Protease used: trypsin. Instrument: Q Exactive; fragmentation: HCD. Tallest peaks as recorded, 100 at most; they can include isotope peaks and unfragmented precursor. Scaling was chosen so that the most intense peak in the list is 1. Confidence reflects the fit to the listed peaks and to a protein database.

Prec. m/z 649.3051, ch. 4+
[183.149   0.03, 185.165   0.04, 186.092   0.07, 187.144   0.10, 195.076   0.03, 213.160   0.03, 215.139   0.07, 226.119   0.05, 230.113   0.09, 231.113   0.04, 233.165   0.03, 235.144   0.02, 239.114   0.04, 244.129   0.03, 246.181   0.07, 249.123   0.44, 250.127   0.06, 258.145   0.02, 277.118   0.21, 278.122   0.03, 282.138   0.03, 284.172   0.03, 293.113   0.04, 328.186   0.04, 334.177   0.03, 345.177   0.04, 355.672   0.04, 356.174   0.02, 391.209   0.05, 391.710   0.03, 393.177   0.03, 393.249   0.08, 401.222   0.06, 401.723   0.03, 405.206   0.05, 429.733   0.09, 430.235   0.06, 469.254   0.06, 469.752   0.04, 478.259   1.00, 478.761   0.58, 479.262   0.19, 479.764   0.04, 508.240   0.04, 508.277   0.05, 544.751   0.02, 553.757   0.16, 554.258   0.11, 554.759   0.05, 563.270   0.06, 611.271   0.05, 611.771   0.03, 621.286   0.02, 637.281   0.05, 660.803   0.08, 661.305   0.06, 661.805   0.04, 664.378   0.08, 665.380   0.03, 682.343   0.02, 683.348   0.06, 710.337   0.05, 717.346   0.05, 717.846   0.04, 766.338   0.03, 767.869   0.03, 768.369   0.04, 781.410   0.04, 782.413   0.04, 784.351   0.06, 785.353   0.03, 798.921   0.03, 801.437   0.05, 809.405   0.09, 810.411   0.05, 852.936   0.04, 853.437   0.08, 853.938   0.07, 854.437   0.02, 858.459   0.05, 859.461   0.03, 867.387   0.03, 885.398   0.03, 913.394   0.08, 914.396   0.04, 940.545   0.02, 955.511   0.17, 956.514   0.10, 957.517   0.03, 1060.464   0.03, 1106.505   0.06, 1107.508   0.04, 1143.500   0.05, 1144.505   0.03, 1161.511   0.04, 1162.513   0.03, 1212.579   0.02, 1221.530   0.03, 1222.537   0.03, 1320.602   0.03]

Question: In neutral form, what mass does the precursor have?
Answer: Neutral mass: 2593.191 Da; formula: (m/z − 1.00728) × 4.

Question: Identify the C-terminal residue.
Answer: It is lysine (K).

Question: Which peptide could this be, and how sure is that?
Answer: FETDKYEFTIVDC(+47.98)PGHRDFVK (very likely)

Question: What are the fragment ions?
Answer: 246.181 y2, 393.249 y3, 508.277 y4, 664.378 y5, 801.437 y6, 401.222 y6++, 858.459 y7, 429.733 y7++, 955.511 y8, 478.259 y8++, 1106.505 y9, 553.757 y9++, 1221.530 y10, 611.271 y10++, 1320.602 y11, 660.803 y11++, 717.346 y12++, 767.869 y13++, 277.118 b2, 621.286 b5, 784.351 b6, 913.394 b7, 1060.464 b8, 1161.511 b9, 469.254 y8-H2O++, 544.751 y9-H2O++, 766.338 b6-H2O, 1143.500 b9-H2O, 249.123 a2, 885.398 a7, 185.165 int. IV-CO, 187.144 int. TI-CO, 213.160 int. IV, 215.139 int. TI, 244.129 int. DK, 293.113 int. YE, 328.186 int. IVD, 345.177 int. TDK, 508.240 int. TDKY, 563.270 int. PGHRD, 710.337 int. PGHRDF, 250.127 a2 iso1, 278.122 b2 iso1, 401.723 y6++ iso1, 430.235 y7++ iso1, 469.752 y8-H2O++ iso1, 478.761 y8++ iso1, 479.262 y8++ iso2, 479.764 y8++ iso3, 554.258 y9++ iso1, 554.759 y9++ iso2, 611.771 y10++ iso1, 661.305 y11++ iso1, 661.805 y11++ iso2, 665.380 y5 iso1, 717.846 y12++ iso1, 768.369 y13++ iso1, 785.353 b6 iso1, 859.461 y7 iso1, 914.396 b7 iso1, 956.514 y8 iso1, 957.517 y8 iso2, 1107.508 y9 iso1, 1144.505 b9-H2O iso1, 1162.513 b9 iso1, 1222.537 y10 iso1

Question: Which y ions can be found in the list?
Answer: y2, y3, y4, y5, y6, y7, y8, y9, y10, y11, y12 and y13.

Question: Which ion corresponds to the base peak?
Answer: At m/z 478.259: y8++, corresponding to the last 8 residues (PGHRDFVK), charge 2+.